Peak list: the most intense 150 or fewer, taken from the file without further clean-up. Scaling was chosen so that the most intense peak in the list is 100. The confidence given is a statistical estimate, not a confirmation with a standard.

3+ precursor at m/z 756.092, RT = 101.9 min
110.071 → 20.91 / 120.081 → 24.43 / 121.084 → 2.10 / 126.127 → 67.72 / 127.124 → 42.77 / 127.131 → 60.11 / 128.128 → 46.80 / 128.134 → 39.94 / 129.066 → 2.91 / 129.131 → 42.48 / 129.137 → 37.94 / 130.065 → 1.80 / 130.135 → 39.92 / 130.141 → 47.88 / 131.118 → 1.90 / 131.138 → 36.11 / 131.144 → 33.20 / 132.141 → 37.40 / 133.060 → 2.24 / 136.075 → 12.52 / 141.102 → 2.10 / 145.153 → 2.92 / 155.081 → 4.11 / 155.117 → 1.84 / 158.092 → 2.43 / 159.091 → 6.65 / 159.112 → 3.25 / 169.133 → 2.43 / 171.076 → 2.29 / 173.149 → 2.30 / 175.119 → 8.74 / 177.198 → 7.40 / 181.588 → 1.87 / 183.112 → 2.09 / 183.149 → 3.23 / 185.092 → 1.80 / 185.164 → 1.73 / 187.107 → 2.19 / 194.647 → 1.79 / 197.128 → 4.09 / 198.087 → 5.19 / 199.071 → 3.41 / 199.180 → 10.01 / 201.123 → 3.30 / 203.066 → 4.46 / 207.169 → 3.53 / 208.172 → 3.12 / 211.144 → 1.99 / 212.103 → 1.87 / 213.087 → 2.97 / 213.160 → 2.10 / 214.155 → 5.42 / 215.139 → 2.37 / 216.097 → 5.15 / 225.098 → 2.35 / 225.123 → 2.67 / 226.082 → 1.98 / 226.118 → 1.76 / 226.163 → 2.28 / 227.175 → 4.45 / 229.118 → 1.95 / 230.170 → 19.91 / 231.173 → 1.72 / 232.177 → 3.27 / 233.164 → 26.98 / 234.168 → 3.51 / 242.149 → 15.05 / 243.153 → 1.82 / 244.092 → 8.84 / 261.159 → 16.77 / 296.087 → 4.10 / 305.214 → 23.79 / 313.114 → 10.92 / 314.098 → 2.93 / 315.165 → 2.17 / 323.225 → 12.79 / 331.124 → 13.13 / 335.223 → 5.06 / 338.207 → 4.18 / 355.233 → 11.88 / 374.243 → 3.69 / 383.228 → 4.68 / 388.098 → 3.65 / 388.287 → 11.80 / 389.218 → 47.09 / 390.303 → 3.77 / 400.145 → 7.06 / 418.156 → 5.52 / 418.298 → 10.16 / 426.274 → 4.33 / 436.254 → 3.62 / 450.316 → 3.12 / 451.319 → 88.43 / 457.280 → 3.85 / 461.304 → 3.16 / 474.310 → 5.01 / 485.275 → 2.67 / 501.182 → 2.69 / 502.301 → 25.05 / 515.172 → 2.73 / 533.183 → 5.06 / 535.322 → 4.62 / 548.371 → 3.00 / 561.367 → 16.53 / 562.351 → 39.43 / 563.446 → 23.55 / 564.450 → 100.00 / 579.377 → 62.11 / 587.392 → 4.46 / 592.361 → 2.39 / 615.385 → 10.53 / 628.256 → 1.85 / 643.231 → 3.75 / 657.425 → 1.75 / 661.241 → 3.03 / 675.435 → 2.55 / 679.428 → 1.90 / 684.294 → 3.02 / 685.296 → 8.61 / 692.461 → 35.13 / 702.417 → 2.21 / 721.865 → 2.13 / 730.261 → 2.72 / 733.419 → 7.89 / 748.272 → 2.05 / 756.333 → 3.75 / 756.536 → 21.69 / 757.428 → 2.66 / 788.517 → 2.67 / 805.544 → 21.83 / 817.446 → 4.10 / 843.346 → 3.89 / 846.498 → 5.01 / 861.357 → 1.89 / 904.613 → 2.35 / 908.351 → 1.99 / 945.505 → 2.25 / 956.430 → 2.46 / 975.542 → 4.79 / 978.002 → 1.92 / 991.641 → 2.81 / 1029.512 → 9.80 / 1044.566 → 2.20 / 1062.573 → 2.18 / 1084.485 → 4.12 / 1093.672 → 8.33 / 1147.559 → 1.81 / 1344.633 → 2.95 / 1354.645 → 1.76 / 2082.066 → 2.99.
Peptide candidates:
1) FIQLLSDQSDQSVLIQK[TMTpro] (secure)
Formula: C95[13C]7H169N23[15N]2O32
Explained intensity: 69%
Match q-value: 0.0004
Residues the ladder does not order: F1-I2, S9-D10
Assignments: 120.081: F immonium; 121.084: F immonium isotope; 126.127: reporter; 127.124: reporter; 127.131: reporter; 128.128: reporter; 128.134: reporter; 129.131: reporter; 129.137: reporter; 130.135: reporter; 130.141: reporter; 131.138: reporter; 131.144: reporter; 132.141: reporter; 159.112: int. SV-CO; 183.112: int. LS-H2O; 185.164: int. VL-CO; 187.107: int. SV; 198.087: int. QS-H2O; 199.180: int. LL-CO; 201.123: int. LS; 203.066: int. SD; 213.160: int. VL; 214.155: int. IQ-CO; 216.097: int. QS; 226.163: y1^2; 227.175: int. LL; 233.164: a2; 234.168: a2 isotope; 242.149: int. IQ; 243.153: int. IQ isotope; 244.092: int. DQ; 261.159: b2; 305.214: tag ion; 313.114: int. SDQ-H2O; 315.165: int. QSV; 331.124: int. SDQ; 355.233: int. IQL; 389.218: b3; 418.156: int. SDQS; 451.319: y1; 474.310: a4; 485.275: b4-NH3; 502.301: b4; 561.367: y2-H2O; 562.351: y2-NH3; 579.377: y2; 587.392: a5; 615.385: b5; 675.435: y3-NH3; 692.461: y3; 702.417: b6; 788.517: y4-NH3; 805.544: y4; 817.446: b7; 904.613: y5; 945.505: b8; 991.641: y6; 1147.559: b10; 1344.633: b12-H2O

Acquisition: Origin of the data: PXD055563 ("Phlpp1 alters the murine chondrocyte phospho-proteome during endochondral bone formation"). Biological source: Mus musculus. The peptides come from proteins digested with trypsin. Acquired on Orbitrap Fusion Lumos.